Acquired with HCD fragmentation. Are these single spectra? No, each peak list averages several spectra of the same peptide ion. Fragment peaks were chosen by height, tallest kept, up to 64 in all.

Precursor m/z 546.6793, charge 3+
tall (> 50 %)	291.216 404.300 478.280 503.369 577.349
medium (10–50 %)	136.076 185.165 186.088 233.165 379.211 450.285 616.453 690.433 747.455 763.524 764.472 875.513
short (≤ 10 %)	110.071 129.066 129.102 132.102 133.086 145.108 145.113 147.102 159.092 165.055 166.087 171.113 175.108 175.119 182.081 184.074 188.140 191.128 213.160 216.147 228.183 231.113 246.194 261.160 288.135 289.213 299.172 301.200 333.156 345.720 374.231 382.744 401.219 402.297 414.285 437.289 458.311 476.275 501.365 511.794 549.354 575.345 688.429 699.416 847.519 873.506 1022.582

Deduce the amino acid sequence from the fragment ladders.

The precursor, m/z 546.6793 with charge state 3+, has neutral mass 1637.016 Da.

y ladder (C-terminus first), start = water + proton (19.018):
y1 291.216: +272.198 = K(+144.10)
y2 404.300: +113.084 = L/I
y3 503.369: +99.069 = V
y4 616.453: +113.084 = L/I
y5 763.524: +147.071 = F
Delta (MH+ - last y): 874.50 = an open gap

b series, reading in from the N-terminus, initial value a proton (1.007):
b1 216.147: +215.140 = A with the terminal +144.10
b2 379.211: +163.064 = Y
b3 478.280: +99.069 = V
b4 577.349: +99.069 = V
b5 690.433: +113.084 = L/I
b6 747.455: +57.022 = G
b7 875.513: +128.058 = Q
b8 1022.582: +147.069 = F

With a calculated mass of 1637.016 Da, [iTRAQ4plex]-AYVVLGQFLVLK[iTRAQ4plex] is the matched peptide. The mass differences alone cannot distinguish L from I.

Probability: 0.99
Identified fragments: 136.08 imm. Y, 145.11 whole tag, 171.11 internal LG, 185.17 internal VL-CO, 186.09 internal GQ, 213.16 internal VL, 216.15 b1, 233.17 internal FL-CO, 261.16 internal FL, 291.22 y1, 299.17 internal LGQ, 333.16 internal GQF, 379.21 b2, 404.30 y2, 450.29 a3, 478.28 b3, 503.37 y3, 549.35 a4, 577.35 b4, 616.45 y4, 690.43 b5, 747.46 b6, 763.52 y5, 847.52 a7, 875.51 b7, 1022.58 b8